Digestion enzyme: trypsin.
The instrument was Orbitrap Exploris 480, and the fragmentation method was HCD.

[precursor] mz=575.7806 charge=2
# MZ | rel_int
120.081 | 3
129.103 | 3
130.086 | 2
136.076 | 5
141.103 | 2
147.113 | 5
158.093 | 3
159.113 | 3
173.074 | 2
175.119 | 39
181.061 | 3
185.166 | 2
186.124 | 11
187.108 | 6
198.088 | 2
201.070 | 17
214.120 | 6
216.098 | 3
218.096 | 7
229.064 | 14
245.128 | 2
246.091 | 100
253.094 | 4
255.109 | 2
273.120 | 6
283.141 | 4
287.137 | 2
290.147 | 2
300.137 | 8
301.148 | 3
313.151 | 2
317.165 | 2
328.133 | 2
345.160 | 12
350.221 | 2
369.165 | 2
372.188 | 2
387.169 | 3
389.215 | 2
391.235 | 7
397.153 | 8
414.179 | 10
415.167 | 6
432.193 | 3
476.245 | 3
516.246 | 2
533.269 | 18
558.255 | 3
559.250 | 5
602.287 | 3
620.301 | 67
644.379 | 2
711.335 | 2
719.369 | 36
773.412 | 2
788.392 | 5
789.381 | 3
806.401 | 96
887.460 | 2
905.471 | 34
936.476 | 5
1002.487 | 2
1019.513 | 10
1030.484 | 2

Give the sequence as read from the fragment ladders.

The precursor appears at m/z 575.7806 with charge 2+; its neutral mass is 1149.547 Da.

From a start of water plus a proton (19.018), the y ions read from the C-terminal end:
y1 175.119: +156.101 = R
y2 290.147: +115.028 = D
y3 389.215: +99.068 = V
y4 476.245: +87.030 = S
y5 533.269: +57.024 = G
y6 620.301: +87.032 = S
y7 719.369: +99.068 = V
y8 806.401: +87.032 = S
y9 905.471: +99.070 = V
y10 1019.513: +114.042 = N
Intact peptide (MH+) less the final y ion: 131.04 = M

Starting from a proton (1.007), the b series reads from the N-terminus:
b2 246.091: +245.084 = a gap consistent with M + N
b3 345.160: +99.069 = V
b4 432.193: +87.033 = S

It matches MNVSVSGSVDR, which is 1149.545 Da by calculation.

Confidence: 99%
Fragment annotation: [(158.093, "y1-NH3"), (159.113, "int(VS-CO)"), (175.119, "y1"), (186.124, "int(NV-CO)"), (187.108, "int(VS)"), (214.120, "int(NV)"), (218.096, "a2"), (229.064, "b2-NH3"), (246.091, "b2"), (273.120, "y2-NH3"), (290.147, "y2"), (317.165, "a3"), (328.133, "b3-NH3"), (345.160, "b3"), (372.188, "y3-NH3"), (389.215, "y3"), (414.179, "b4-H2O"), (415.167, "b4-NH3"), (432.193, "b4"), (476.245, "y4"), (516.246, "y5-NH3"), (533.269, "y5"), (602.287, "y6-H2O"), (620.301, "y6"), (719.369, "y7"), (788.392, "y8-H2O"), (789.381, "y8-NH3"), (806.401, "y8"), (887.460, "y9-H2O"), (905.471, "y9"), (1002.487, "y10-NH3"), (1019.513, "y10")]